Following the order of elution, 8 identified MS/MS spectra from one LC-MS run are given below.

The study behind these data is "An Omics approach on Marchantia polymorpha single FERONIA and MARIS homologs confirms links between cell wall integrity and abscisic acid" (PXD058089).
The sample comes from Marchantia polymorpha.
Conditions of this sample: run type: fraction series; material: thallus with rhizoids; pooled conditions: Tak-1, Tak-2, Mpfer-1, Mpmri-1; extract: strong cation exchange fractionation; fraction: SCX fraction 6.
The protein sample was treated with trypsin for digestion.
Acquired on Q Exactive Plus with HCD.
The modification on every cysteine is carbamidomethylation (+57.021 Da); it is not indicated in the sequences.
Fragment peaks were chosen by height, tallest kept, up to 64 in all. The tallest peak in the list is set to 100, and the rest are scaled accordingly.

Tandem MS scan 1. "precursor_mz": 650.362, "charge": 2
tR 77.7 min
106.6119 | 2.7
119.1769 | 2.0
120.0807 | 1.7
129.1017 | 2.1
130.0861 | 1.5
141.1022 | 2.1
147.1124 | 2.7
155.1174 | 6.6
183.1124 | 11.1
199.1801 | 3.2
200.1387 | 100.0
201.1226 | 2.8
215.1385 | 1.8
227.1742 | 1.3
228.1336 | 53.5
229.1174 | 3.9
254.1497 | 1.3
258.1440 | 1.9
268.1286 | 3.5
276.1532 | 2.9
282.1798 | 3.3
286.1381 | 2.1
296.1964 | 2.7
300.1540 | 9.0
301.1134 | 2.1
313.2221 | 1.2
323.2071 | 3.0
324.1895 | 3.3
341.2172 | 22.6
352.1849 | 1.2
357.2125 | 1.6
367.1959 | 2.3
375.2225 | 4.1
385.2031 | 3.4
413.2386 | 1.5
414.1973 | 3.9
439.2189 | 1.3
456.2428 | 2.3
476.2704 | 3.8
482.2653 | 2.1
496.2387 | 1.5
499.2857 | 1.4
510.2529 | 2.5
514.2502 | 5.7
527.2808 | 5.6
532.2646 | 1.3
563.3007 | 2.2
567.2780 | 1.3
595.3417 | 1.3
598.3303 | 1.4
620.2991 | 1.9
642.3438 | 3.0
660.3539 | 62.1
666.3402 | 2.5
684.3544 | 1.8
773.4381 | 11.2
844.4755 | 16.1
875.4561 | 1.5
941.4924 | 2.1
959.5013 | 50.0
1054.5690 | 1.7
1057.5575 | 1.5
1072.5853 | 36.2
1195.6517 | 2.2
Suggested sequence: NLIDALPSTVEK
Match confidence: confident
Mods: none | Intensity explained: 89% | Observed mass: 1298.709 Da
Peak annotations:
- a2, 200.14
- y6, 660.35
- b2, 228.13
- y9, 959.50
- y10, 1072.59
- b3, 341.22
- y8, 844.48
- y7, 773.44
- int TV-H2O, 183.11
- int IDA, 300.15
- int PSTVE, 514.25
- b5, 527.28
- y3, 375.22
- int ID, 229.12
- y4, 476.27
- int PST-H2O, 268.13
- int ALP, 282.18
- b3-NH3, 324.19
- int LI-CO, 199.18
- b3-H2O, 323.21
- y6-H2O, 642.34
- y2, 276.15
- int TV, 201.12
- y1, 147.11
- b5-NH3, 510.25
- b4, 456.24
- y5, 563.30
- int PST, 286.14
- y1-H2O, 129.10
- y9-H2O, 941.49
- y2-H2O, 258.14
- y10-H2O, 1054.57
- y3-H2O, 357.21
- int LIDA, 413.24
- y1-NH3, 130.09
- a5, 499.29
- b4-NH3, 439.22
- int LI, 227.17
- a3, 313.22

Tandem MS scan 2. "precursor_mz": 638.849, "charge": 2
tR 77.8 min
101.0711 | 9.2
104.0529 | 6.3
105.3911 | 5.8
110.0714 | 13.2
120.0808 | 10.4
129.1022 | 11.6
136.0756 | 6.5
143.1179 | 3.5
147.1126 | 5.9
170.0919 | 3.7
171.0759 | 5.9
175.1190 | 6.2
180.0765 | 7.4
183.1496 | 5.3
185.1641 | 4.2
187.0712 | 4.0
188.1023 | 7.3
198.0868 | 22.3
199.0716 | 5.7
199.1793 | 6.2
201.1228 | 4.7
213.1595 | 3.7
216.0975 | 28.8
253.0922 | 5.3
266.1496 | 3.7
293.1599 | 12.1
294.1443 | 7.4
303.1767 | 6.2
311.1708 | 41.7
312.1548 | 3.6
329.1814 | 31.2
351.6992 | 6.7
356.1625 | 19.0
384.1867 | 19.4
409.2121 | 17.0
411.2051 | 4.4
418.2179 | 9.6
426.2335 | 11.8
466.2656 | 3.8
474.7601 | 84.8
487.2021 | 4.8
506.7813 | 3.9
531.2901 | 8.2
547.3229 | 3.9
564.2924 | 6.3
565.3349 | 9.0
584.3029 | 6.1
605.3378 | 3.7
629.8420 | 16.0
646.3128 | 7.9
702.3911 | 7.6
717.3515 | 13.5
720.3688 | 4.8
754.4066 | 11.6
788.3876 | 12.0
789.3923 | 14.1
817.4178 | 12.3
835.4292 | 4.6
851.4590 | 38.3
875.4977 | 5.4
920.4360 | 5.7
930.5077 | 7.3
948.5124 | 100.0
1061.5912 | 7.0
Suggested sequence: QSLPPGLTVHDL
Match confidence: confident
Mods: none | Intensity explained: 64% | Source protein: 60S ribosomal protein L38 (Mp_7g14520, A0AAF6BZK6) | Observed mass: 1275.683 Da
Peak annotations:
- y9, 948.51
- y9²⁺, 474.76
- b3-H2O, 311.17
- y8, 851.46
- b3, 329.18
- b2, 216.10
- b2-H2O, 198.09
- y3, 384.19
- precursor-H2O²⁺, 629.84
- H immonium, 110.07
- b4, 426.23
- y7, 754.41
- a1, 101.07
- int PPGLTV, 565.33
- a2, 188.10
- y9-H2O, 930.51
- y10, 1061.59
- b11-H2O²⁺, 564.29
- y5, 584.30
- b2-NH3, 199.07
- b9-H2O, 875.50
- int HD, 253.09
- int SL, 201.12
- b10-H2O²⁺, 506.78
- int PPGLT, 466.27
- int PGLTVH, 605.34
- b3-NH3, 312.15

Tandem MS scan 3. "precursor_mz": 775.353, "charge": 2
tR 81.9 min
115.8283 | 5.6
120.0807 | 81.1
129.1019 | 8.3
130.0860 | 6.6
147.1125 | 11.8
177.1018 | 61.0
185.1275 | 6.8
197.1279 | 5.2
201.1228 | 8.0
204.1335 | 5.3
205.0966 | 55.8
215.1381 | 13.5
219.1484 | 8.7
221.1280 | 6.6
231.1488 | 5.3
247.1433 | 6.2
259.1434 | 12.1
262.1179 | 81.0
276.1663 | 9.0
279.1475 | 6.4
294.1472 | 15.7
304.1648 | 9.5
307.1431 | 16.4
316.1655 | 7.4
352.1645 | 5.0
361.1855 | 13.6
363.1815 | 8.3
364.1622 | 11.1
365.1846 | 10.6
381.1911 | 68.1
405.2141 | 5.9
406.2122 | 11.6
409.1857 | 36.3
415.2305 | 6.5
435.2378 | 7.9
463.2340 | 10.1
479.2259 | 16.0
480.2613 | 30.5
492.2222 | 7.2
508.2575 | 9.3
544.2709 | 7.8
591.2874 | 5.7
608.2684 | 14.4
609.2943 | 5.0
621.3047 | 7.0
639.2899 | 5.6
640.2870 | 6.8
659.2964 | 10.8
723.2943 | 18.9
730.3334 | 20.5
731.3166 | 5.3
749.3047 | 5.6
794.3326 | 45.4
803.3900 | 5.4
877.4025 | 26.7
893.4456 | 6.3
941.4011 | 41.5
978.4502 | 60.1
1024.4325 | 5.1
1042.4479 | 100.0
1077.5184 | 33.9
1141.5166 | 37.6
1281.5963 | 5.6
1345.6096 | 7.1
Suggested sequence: GFGFVTFADENAM[Oxidation]K
Match confidence: confident
Mods: oxidation on M13 | Intensity explained: 82% | Source protein: RRM domain-containing protein (AXG93_2415s1390, A0A176VUT7) | Observed mass: 1548.691 Da
Peak annotations:
- y9, 1042.45
- F immonium, 120.08
- b3, 262.12
- a4, 381.19
- a2, 177.10
- y9-CH4SO, 978.45
- b2, 205.10
- y7, 794.33
- y8, 941.40
- y10, 1141.52
- b4, 409.19
- y10-CH4SO, 1077.52
- a5, 480.26
- y8-CH4SO, 877.40
- y7-CH4SO, 730.33
- y6, 723.29
- y4, 479.23
- y2, 294.15
- y5, 608.27
- y1, 147.11
- y6-CH4SO, 659.30
- y3, 365.18
- int GFV, 304.16
- b5, 508.26
- int FV-CO, 219.15
- y1-H2O, 129.10
- int VT, 201.12
- y5-CH4SO, 544.27
- y12, 1345.61
- y1-NH3, 130.09
- y4-CH4SO, 415.23
- int FV, 247.14
- int GFVT, 405.21
- b6-H2O, 591.29
- y9-H2O, 1024.43
- int FGF, 352.16

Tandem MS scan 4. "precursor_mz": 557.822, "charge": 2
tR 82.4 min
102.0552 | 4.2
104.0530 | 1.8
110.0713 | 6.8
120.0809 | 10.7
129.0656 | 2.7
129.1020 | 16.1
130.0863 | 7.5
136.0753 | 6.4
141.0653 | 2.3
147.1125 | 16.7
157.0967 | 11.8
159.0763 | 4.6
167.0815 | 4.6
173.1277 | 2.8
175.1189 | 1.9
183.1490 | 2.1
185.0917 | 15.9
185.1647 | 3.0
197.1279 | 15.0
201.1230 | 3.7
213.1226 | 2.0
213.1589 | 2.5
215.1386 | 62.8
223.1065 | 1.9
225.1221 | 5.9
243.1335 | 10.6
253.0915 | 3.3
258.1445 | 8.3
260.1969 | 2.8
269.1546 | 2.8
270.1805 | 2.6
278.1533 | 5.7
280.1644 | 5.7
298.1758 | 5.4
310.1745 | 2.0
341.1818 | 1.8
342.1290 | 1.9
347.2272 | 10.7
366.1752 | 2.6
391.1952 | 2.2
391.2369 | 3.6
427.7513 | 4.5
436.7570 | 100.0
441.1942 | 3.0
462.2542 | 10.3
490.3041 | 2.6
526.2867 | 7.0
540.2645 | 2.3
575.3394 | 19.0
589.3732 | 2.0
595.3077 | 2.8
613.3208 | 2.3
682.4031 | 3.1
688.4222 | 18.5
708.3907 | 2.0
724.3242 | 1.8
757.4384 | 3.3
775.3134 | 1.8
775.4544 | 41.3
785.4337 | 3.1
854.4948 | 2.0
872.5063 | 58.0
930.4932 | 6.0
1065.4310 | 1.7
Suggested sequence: ELPSIIDSLK
Match confidence: confident
Mods: none | Intensity explained: 77% | Observed mass: 1113.629 Da
Peak annotations:
- y8²⁺, 436.76
- a2, 215.14
- y8, 872.51
- y7, 775.45
- y5, 575.34
- y6, 688.42
- y1, 147.11
- y1-H2O, 129.10
- int PS, 185.09
- int PS-CO, 157.10
- y3, 347.23
- b2, 243.13
- y4, 462.25
- y1-NH3, 130.09
- int PSIID, 526.29
- b2-H2O, 225.12
- int LPS-H2O, 280.16
- int LPS, 298.18
- int PS-H2O, 167.08
- y8-H2O²⁺, 427.75
- a1, 102.06
- int SI, 201.12
- y7-H2O, 757.44
- y2, 260.20
- int SI-CO, 173.13
- int PSIIDS, 613.32
- y8-H2O, 854.49

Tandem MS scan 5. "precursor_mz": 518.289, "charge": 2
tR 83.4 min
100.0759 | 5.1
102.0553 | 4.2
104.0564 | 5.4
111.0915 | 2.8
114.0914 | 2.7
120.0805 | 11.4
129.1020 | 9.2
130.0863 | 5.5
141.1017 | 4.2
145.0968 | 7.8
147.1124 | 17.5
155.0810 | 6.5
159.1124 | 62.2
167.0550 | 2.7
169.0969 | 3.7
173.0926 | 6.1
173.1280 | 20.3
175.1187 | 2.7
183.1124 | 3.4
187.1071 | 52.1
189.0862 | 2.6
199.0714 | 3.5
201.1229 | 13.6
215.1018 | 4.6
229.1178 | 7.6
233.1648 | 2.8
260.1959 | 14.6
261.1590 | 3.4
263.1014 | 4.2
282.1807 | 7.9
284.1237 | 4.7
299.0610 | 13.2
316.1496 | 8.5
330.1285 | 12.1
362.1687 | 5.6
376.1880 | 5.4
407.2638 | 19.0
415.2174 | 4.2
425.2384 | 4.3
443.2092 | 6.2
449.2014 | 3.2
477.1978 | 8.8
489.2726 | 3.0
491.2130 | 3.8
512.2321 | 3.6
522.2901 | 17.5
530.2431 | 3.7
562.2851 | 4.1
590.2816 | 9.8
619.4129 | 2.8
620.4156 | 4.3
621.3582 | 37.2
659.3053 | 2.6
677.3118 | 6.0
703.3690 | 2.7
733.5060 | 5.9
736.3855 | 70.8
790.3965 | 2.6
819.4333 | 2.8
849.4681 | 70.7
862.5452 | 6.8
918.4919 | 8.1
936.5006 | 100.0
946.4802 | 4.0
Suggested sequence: VSLDVDFLK
Match confidence: confident
Mods: none | Intensity explained: 81% | Observed mass: 1034.563 Da
Peak annotations:
- y8, 936.50
- y6, 736.39
- y7, 849.47
- a2, 159.11
- b2, 187.11
- y5, 621.36
- int SL-CO, 173.13
- y3, 407.26
- y4, 522.29
- y1, 147.11
- y2, 260.20
- int SL, 201.12
- int DVD, 330.13
- F immonium, 120.08
- y1-H2O, 129.10
- int DVDF, 477.20
- int SLD, 316.15
- y8-H2O, 918.49
- b3-H2O, 282.18
- int LD, 229.12
- int LDVD, 443.21
- int VDF, 362.17
- y1-NH3, 130.09
- int DFL, 376.19
- int DV, 215.10
- y7²⁺, 425.24
- b4, 415.22
- int DF, 263.10
- b2-H2O, 169.10
- int SL-H2O, 183.11
- int FL, 261.16
- int FL-CO, 233.16

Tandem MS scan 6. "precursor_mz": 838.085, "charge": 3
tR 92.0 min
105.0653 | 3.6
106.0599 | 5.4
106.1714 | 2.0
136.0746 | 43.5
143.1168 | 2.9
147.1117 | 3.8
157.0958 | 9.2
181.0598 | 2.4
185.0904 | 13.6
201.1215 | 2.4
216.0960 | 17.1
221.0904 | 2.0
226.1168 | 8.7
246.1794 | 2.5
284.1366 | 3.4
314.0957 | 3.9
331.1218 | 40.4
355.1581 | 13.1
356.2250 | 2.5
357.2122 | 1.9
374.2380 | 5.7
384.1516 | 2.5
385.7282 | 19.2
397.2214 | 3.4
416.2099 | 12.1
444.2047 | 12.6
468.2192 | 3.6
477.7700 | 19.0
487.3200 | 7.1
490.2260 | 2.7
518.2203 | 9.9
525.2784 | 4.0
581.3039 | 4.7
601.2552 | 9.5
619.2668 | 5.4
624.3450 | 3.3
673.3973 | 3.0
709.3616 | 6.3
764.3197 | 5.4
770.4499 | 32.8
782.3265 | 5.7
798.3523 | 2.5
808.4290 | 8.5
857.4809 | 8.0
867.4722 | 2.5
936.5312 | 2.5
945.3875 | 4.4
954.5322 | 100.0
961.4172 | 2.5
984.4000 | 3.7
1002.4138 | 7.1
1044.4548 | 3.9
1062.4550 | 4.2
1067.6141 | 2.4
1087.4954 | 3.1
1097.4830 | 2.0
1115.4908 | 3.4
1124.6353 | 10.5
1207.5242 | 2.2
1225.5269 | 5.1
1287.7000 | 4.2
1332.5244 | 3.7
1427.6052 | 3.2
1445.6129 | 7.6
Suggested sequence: SQDIPQEYTYYGIPSPWLQVK
Match confidence: confident
Mods: none | Intensity explained: 86% | Source protein: Clathrin adaptor alpha/beta/gamma-adaptin appendage Ig-like subdomain domain-containing protein (AXG93_4102s1020, A0A176VW45) | Observed mass: 2511.233 Da
Peak annotations:
- y8, 954.53
- Y immonium, 136.07
- b3, 331.12
- y6, 770.45
- y6²⁺, 385.73
- y8²⁺, 477.77
- b2, 216.10
- int PS, 185.09
- int PQE, 355.16
- b4, 444.20
- a4, 416.21
- y10, 1124.64
- int PQEY, 518.22
- int PS-CO, 157.10
- int PQ, 226.12
- y7, 857.48
- b12, 1445.61
- y4, 487.32
- int PSPWLQ, 709.36
- y3, 374.24
- int PQEYTY, 782.33
- int PQEYT, 619.27
- b10, 1225.53
- int PSPWL, 581.30
- y11, 1287.70
- b9, 1062.46
- int PWLQ, 525.28
- b3-NH3, 314.10
- b9-H2O, 1044.45
- y1, 147.11
- int PSPW, 468.22
- int PWL, 397.22
- int PW, 284.14
- int PWLQV, 624.35
- b12-H2O, 1427.61
- y5, 673.40
- y2, 246.18
- y3-H2O, 356.23
- b8, 961.42
- b7, 798.35
- int YYG, 384.15
- y9, 1067.61
- b10-H2O, 1207.52
- int YG, 221.09
- y3-NH3, 357.21

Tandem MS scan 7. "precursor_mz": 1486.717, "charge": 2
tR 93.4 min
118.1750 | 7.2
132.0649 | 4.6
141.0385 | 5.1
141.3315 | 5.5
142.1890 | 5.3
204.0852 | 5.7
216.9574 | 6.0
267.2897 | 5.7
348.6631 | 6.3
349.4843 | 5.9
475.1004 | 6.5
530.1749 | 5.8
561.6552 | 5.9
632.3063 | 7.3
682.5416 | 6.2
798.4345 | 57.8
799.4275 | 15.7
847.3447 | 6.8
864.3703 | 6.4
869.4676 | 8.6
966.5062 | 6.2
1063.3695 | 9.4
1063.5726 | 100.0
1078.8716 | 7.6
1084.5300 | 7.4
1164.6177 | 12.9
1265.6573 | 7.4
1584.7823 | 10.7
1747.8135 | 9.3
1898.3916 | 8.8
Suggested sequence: IGSSNEEFLTFYGDFTTPPAPGPDTAIK
Match confidence: fairly confident
Mods: none | Intensity explained: 58% | Observed mass: 2971.419 Da
Peak annotations:
- y11, 1063.57
- y8, 798.43
- y12, 1164.62
- y16, 1584.78
- y9, 869.47
- y13, 1265.66
- b8-NH3, 847.34
- b8, 864.37

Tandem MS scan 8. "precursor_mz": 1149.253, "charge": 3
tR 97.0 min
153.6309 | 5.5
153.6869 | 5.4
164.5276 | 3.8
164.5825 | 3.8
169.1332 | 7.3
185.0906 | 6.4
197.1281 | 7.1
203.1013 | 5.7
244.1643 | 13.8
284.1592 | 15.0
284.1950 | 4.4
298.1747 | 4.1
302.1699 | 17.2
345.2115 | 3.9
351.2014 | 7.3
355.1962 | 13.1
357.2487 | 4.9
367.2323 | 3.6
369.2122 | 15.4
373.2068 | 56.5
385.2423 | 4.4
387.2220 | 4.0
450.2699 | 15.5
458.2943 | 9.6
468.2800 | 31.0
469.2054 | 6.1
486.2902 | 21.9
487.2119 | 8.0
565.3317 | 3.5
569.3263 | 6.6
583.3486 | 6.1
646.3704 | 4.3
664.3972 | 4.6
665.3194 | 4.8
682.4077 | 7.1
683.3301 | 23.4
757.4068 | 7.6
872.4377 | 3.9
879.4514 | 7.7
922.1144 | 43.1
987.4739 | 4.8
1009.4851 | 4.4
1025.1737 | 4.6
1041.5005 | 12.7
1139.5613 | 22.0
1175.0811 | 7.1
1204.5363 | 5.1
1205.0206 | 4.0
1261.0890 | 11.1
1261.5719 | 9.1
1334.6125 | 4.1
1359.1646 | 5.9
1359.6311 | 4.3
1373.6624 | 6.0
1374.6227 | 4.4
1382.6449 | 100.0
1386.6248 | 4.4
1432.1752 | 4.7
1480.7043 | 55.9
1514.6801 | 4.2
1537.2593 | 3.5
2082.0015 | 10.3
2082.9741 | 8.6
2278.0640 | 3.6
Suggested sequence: TTVALPVPGSSSAPVPLEEVQETFHDAAEELPK
Match confidence: fairly confident
Mods: none | Intensity explained: 67% | Source protein: Uncharacterized protein (AXG93_2381s1380, A0A176VQ56) | Observed mass: 3444.737 Da
Peak annotations:
- y26²⁺, 1382.64
- b4, 373.21
- b29²⁺, 1480.70
- b5-H2O, 468.28
- y20²⁺, 1139.56
- b5, 486.29
- b3, 302.17
- b3-H2O, 284.16
- y2, 244.16
- b4-H2O, 355.20
- y18²⁺, 1041.50
- y18, 2082.00
- a5, 458.29
- int PGSSSA, 487.21
- y7, 757.41
- int PVPG, 351.20
- int PV-CO, 169.13
- b7, 682.41
- int PV, 197.13
- y21²⁺, 1175.08
- b2-H2O, 185.09
- b6, 583.35
- y26-H2O²⁺, 1373.66
- b2, 203.10
- y3, 357.25
- b7-H2O, 664.40
- int TVAL, 385.24
- int VAL, 284.20
- y9, 1009.49
- a4, 345.21
- y8, 872.44
- b6-H2O, 565.33
- y29²⁺, 1537.26